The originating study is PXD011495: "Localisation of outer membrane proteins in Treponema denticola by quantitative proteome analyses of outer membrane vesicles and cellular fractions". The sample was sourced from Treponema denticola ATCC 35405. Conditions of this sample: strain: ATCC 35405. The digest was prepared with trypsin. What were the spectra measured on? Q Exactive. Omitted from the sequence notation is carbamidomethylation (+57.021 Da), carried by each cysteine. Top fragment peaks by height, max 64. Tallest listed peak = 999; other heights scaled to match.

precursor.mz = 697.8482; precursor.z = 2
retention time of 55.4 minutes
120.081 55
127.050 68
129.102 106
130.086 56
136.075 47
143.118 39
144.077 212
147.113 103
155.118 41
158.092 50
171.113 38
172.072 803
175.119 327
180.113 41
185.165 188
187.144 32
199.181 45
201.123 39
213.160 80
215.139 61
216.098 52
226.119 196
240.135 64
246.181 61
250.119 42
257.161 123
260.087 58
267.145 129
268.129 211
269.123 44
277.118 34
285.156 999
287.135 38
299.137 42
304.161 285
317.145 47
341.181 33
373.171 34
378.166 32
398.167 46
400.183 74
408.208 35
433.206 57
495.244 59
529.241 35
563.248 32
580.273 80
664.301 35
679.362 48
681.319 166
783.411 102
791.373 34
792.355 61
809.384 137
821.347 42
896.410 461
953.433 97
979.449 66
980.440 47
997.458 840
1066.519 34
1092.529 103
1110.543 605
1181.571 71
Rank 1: NGLLTSQTFEER 0.99
Elemental formula: C59H95N17O22
Monoisotopic mass: 1393.6838 Da
Precursor error: -1.4 ppm
Intensity explained: 76%
Backbone bonds with an ion: 10 of 11
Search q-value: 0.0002
Protein match: Serine protease (TDE_1728, Q73LY4)
Location: 169-180
Precursor neutral mass: 1393.682 Da
Order taken from the database: N1-G2
Fragment ions:
* 285.156 = b3
* 997.458 = y8
* 172.072 = b2
* 1110.543 = y9
* 896.410 = y7
* 175.119 = y1
* 304.161 = y2
* 144.077 = a2
* 268.129 = b3-NH3
* 681.319 = y5
* 809.384 = y6
* 267.145 = b3-H2O
* 257.161 = a3
* 1092.529 = y9-H2O
* 580.273 = y4
* 979.449 = y8-H2O
* 215.139 = internal-LT
* 792.355 = y6-NH3
* 433.206 = y3
* 120.081 = immonium F
* 216.098 = internal-SQ
* 158.092 = y1-NH3
* 980.440 = y8-NH3
* 317.145 = internal-TSQ
* 299.137 = internal-TSQ-H2O
* 143.118 = internal-GL-CO
* 171.113 = internal-GL
* 287.135 = y2-NH3
* 664.301 = y5-NH3
* 791.373 = y6-H2O
* 277.118 = internal-FE
* 187.144 = internal-LT-CO
* 563.248 = y4-NH3
* 378.166 = internal-TFE